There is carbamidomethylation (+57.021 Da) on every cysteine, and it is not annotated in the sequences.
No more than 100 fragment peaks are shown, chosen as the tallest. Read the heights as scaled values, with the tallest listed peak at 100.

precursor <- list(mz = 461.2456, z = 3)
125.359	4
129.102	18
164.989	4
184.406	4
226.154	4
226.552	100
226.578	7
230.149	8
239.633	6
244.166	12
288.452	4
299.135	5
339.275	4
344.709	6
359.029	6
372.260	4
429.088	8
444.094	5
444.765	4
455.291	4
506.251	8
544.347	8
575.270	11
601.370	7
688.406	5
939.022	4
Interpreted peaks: 129.102 -> y1-18; 226.154 -> y2-18; 244.166 -> y2; 344.709 -> y7^2; 372.260 -> y3; 455.291 -> y4-18; 506.251 -> b3; 544.347 -> y5; 575.270 -> b4-18; 601.370 -> y6; 688.406 -> y7
Proposed peptide: RWYSTSGATKPK, very strong, 99%
Modified residues: none; Calculated mass: 1380.7150 Da; Intensity explained: 34%; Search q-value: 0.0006; Taxon: Fervidobacterium changbaicum

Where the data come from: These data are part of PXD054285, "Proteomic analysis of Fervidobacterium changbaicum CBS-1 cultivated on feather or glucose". Taxonomy: Fervidobacterium changbaicum. Conditions of this sample: strain: CBS-1; genome: CP026721. Enzyme used for proteolysis: trypsin. The measurements were made on Orbitrap Exploris 480.